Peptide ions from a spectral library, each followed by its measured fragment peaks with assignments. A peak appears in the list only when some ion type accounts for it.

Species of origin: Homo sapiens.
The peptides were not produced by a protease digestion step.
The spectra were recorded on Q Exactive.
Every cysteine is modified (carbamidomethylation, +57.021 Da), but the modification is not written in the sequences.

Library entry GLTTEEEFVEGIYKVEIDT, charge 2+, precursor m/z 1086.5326
120.081 23 Imm-F
143.118 27 a2
171.112 35 b2
215.139 26 int(LT)
217.081 44 y2-H2O
229.118 86 int(VE)
235.092 43 y2
254.150 26 b3-H2O
272.160 33 b3
292.165 70 int(YK)
330.165 35 y3-H2O
355.197 50 b4-H2O
470.298 25 int(KVEI)
484.239 37 b5-H2O
520.277 23 int(YKVE)
613.279 27 b6-H2O
631.297 28 b6
704.384 79 y6
742.322 42 b7-H2O
760.337 46 b7
867.444 98 y7
889.392 38 b8-H2O
907.399 46 b8
988.458 33 b9-H2O
1006.475 30 b9
1037.555 67 y9
1148.582 32 y10-H2O
1166.592 100 y10
1192.542 26 b11
1265.661 43 y11
1305.625 55 b12
1412.733 49 y12
1541.764 25 y13
1670.825 23 y14
1695.853 51 b15
1824.891 76 b16
Match probability: 99%

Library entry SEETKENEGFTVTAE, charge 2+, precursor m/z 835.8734
102.056 13 Imm-E
120.081 37 Imm-F
145.097 36 int(TA-CO)
148.061 72 y1
173.093 70 int(TA)
173.129 19 int(TV-CO)
183.113 12 int(TV-H2O)
189.088 36 a2
201.088 10 y2-H2O
201.124 24 int(TV)
217.082 50 b2
219.098 70 y2
230.151 11 int(TK)
284.161 33 int(TVT-H2O)
302.137 11 y3-H2O
302.171 14 int(TVT)
320.146 51 y3
346.124 13 b3
419.216 7 y4
667.307 12 b12-H2O^2+
704.313 45 b6
726.829 12 b13^2+
947.395 29 b8
1004.413 27 b9
1123.487 31 a10
1151.487 32 b10
1234.516 100 b11-H2O
1252.535 68 b11
1333.599 18 b12-H2O
1434.641 30 b13-H2O
Match probability: 99%